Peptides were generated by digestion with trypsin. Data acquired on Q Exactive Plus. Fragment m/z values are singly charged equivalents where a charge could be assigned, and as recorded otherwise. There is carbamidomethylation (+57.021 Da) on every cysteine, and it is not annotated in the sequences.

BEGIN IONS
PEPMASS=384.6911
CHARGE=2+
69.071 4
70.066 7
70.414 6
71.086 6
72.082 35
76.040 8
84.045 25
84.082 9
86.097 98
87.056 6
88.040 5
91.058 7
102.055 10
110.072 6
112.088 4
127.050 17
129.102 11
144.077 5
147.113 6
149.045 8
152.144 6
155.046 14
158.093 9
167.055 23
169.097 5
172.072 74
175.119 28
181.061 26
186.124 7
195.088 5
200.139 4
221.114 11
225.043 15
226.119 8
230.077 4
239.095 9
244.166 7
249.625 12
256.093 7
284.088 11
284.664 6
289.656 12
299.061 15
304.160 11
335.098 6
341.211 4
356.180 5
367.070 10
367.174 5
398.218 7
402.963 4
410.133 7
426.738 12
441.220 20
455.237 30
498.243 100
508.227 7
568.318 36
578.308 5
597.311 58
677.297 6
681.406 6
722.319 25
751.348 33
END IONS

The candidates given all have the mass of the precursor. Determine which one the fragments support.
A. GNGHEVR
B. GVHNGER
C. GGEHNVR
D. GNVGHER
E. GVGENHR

D = GNVGHER. b and y ions matched: 4 for A, 3 for B, 2 for C, 8 for D and 2 for E.

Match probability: 99%
Ion assignments:
  175.12 y1
  304.16 y2
  441.22 y3
  498.24 y4
  249.63 y4^2+
  597.31 y5
  356.18 y6^2+
  172.07 b2
  158.09 y1-NH3
  155.05 b2-NH3
  144.08 a2
  72.08 V immonium
  84.05 E-H2O immonium
  87.06 N immonium
  102.06 E immonium
  110.07 H immonium
  112.09 R-NH3 immonium